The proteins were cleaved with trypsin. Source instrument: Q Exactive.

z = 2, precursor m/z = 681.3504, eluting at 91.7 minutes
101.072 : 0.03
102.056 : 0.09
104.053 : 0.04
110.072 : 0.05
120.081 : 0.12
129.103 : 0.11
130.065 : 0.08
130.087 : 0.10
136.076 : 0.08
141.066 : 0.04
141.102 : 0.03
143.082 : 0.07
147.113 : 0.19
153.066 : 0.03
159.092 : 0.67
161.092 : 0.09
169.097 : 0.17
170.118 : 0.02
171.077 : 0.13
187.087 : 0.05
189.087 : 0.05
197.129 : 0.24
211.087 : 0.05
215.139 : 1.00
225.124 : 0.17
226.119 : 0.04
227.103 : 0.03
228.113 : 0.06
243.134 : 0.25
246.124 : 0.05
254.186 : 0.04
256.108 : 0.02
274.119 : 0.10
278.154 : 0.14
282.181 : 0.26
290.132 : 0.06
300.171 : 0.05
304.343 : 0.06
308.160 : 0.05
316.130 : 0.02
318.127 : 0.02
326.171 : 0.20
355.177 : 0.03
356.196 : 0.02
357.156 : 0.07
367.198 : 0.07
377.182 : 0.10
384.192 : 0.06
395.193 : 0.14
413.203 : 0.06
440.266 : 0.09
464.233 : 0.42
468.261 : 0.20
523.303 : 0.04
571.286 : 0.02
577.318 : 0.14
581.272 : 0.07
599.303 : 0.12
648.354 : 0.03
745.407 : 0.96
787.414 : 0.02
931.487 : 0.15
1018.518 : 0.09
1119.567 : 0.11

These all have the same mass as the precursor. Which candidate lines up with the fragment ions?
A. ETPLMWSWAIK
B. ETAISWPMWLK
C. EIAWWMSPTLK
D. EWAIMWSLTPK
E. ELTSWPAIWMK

E, sequence ELTSWPAIWMK. A count of matched b and y ions gives 1 for A, 2 for B, 3 for C, 2 for D and 10 for E.

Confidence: near certain, 99%
Ions assigned:
ion	m/z
a1+	102.056
imm M	104.053
y1-H2O+	129.103
y1-NH3+	130.087
int(PA-CO)	141.102
y1+	147.113
imm W	159.092
int(TS-CO)	161.092
int(PA)	169.097
int(TS-H2O)	171.077
int(TS)	189.087
a2+	215.139
b2-H2O+	225.124
b2+	243.134
int(SW-CO)	246.124
int(SW-H2O)	256.108
int(SW)	274.119
y2+	278.154
int(PAI)	282.181
int(WM-CO)	290.132
int(IW)	300.171
int(WM)	318.127
b3-H2O+	326.171
int(WPA)	355.177
b4-H2O+	413.203
y3+	464.233
int(WPAI)	468.261
y4+	577.318
int(PAIWM)	599.303
y5+	648.354
y6+	745.407
y7+	931.487
y8+	1018.518
y9+	1119.567